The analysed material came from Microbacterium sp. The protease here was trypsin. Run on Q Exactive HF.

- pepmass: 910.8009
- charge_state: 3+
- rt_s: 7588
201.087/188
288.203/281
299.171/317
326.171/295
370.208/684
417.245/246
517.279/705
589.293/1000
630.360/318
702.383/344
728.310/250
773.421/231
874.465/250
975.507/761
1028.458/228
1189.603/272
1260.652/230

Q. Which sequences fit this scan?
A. AVQAFIPIDSDAELADVTTALGDELR
Posterior probability: 99%

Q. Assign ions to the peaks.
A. 288.203: y2 | 417.245: y3 | 589.293: y5 | 702.383: y6 | 773.421: y7 | 874.465: y8 | 975.507: y9 | 1189.603: y11 | 1260.652: y12 | 299.171: b3 | 370.208: b4 | 517.279: b5 | 630.360: b6 | 201.087: int. AE | 326.171: int. PID